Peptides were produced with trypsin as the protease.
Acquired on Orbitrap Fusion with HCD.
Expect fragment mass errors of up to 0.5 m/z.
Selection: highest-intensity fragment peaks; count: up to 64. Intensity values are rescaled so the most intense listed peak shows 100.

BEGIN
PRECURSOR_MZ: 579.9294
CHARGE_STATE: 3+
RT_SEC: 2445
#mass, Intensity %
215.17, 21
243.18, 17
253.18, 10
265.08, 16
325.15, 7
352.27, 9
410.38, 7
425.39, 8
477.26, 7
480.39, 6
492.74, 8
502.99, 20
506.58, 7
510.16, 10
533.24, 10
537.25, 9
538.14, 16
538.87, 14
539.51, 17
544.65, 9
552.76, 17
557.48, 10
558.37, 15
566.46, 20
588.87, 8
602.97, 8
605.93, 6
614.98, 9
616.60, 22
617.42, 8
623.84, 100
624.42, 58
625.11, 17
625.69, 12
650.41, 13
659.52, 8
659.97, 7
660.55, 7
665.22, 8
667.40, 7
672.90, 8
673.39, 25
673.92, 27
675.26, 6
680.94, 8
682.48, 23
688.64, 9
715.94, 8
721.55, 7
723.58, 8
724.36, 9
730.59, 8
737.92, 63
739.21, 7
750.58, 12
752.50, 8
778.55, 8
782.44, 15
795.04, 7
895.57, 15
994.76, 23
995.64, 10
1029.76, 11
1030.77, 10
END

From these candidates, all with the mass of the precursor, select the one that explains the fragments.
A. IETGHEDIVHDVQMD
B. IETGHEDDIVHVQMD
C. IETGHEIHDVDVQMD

Candidate A.

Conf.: high
Explained peaks: {"265.08": "y2", "243.18": "b2", "538.14": "b5", "667.40": "b6", "782.44": "b7", "895.57": "b8", "566.46": "b10 2+", "623.84": "b11 2+", "673.39": "b12 2+", "557.48": "b10-H2O 2+", "614.98": "b11-H2O 2+", "215.17": "a2"}